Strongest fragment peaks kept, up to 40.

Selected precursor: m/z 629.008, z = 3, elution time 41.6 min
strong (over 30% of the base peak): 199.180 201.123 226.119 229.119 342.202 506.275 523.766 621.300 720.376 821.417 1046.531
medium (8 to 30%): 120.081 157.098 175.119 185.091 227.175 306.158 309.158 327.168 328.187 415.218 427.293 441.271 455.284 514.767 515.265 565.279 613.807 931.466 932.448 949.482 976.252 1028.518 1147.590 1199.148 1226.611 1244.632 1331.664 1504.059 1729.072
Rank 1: LIDIVSPTPQTVDSLMR (prob. 99%)
PTMs: none; Elemental formula: C82H141N21O27S; Monoisotopic mass: 1884.0026 Da; Matched intensity: 92%; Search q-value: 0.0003
Identified fragments:
- y7, 821.417
- b3, 342.202
- a2, 199.180
- y9, 1046.531
- y4, 506.275
- y5, 621.300
- PQ internal, 226.119
- y9(2+), 523.766
- TV internal, 201.123
- ID internal, 229.119
- y6, 720.376
- b2, 227.175
- y8, 949.482
- y11, 1244.632
- DIV internal, 328.187
- y11-H2O, 1226.611
- a4, 427.293
- y9-H2O(2+), 514.767
- y1, 175.119
- y9-H2O, 1028.518
- y8-NH3, 932.448
- IDIV internal, 441.271
- b4, 455.284
- TPQ internal, 327.168
- TPQ-H2O internal, 309.158
- y12, 1331.664
- SP internal, 185.091
- DIVS internal, 415.218
- y2, 306.158
- y8-H2O, 931.466
- y10-H2O(2+), 565.279
- y10, 1147.590
- SP-CO internal, 157.098
- y11-H2O(2+), 613.807

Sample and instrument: The digestion used trypsin. Peptides were fragmented with HCD and the spectra were recorded on Q Exactive HF.